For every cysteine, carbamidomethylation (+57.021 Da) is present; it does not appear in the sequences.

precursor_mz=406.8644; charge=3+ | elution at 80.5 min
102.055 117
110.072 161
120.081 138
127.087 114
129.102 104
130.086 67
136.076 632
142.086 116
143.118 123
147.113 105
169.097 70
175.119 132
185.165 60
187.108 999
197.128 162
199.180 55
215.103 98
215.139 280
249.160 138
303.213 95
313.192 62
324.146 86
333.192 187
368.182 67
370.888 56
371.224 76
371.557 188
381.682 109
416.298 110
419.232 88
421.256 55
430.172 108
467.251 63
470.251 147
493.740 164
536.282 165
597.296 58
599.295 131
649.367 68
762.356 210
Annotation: 147.113 y1, 333.192 y2, 470.251 y3, 599.295 y4, 762.356 y5, 381.682 y5²⁺, 215.103 b2, 129.102 y1-H2O, 130.086 y1-NH3, 493.740 y7-H2O²⁺, 187.108 a2, 324.146 int(HW), 430.172 int(YEH), 102.055 E immonium, 110.072 H immonium, 136.076 Y immonium
Proposed peptide: DVELYEHWK (prob. 99%)
Calculated monoisotopic mass: 1217.5717 Da; Share of listed intensity explained: 57%; Backbone bonds with an ion: 6 of 8; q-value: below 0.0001; Precursor neutral mass: 1217.571 Da; Residues the ladder does not order: D1-V2, E3-L4

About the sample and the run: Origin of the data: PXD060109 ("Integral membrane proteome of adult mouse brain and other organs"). This one is from Mus musculus. Experimental condition: genotype: wild type; material: heart; extract: integral membrane fraction (carbonate-extracted); time: adult. The digesting enzyme was trypsin.